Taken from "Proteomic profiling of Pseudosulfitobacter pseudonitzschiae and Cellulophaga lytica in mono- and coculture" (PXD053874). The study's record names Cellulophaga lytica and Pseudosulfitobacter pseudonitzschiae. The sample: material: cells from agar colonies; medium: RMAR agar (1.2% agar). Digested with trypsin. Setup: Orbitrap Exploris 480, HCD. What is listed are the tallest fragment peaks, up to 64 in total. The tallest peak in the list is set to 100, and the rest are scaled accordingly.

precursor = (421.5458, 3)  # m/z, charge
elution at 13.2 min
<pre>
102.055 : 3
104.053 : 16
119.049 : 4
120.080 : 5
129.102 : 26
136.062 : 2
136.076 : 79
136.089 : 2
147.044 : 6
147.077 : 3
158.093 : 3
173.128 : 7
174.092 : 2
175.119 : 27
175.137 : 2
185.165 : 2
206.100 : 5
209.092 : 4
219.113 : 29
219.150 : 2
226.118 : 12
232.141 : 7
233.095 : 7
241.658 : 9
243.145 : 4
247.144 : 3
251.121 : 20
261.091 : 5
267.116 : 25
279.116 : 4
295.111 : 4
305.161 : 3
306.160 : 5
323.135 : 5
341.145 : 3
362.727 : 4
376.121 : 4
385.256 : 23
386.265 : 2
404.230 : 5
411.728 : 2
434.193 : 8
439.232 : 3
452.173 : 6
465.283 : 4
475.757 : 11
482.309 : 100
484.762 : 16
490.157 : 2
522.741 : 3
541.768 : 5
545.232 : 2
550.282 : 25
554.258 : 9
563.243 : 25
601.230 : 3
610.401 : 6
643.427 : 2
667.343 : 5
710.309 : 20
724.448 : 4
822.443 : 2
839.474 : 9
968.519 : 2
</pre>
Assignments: 482.309 -> y4, 136.076 -> imm. Y, 175.119 -> y1, 267.116 -> a2, 550.282 -> y9^2, 385.256 -> y3, 484.762 -> y8^2, 104.053 -> imm. M, 475.757 -> y8-18^2, 241.658 -> y4^2, 839.474 -> y7, 233.095 -> int ME-28, 610.401 -> y5, 261.091 -> int ME, 541.768 -> y9-17^2, 295.111 -> b2, 362.727 -> y6^2, 243.145 -> int NK, 724.448 -> y6, 465.283 -> y4-17, 158.093 -> y1-17, 102.055 -> imm. E, 968.519 -> y8, 822.443 -> y7-17, 411.728 -> y7-17^2
Peptide call: YMEDNKPPIR, secure
Modifications: none | Molecular formula: C55H87N15O17S | Mass error: +2.4 ppm | Share of listed intensity explained: 60% | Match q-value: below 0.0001 | Organism: Cellulophaga lytica | Measured neutral mass: 1261.616 Da